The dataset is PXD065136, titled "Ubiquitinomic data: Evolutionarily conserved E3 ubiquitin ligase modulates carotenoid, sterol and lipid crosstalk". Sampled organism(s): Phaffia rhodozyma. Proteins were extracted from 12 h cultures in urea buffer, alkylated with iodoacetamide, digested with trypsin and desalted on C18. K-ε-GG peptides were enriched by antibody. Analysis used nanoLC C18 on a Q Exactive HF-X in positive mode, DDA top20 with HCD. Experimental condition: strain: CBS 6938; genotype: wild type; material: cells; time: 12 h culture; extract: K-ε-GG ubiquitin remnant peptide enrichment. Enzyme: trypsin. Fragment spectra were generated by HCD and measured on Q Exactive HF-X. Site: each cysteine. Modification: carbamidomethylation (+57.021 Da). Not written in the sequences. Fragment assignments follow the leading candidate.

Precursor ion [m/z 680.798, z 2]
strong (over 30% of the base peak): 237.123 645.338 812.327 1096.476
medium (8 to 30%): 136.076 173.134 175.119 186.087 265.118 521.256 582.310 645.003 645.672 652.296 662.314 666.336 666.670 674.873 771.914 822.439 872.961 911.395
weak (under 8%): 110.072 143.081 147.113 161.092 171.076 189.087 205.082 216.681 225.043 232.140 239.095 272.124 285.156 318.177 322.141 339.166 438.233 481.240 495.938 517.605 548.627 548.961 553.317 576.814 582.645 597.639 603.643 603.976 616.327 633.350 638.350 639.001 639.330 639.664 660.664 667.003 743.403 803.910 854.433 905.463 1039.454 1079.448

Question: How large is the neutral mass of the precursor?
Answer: The calculation (m/z − 1.00728) × 2 returns 1359.581 Da.

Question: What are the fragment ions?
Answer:
| m/z | ion |
|---|---|
| 147.113 | y1 |
| 521.256 | y5 |
| 652.296 | y6 |
| 812.327 | y7 |
| 911.395 | y8 |
| 1039.454 | y9 |
| 1096.476 | y10 |
| 265.118 | b2 |
| 322.141 | b3 |
| 1079.448 | y10-NH3 |
| 237.123 | a2 |
| 285.156 | GQV internal |
| 136.076 | immonium Y |

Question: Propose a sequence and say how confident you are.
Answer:
1. TYGQVCMGSTEK: secure

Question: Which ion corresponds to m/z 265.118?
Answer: The peak at m/z 265.118 is assigned to b2, which represents the first 2 residues (TY), charge 1+.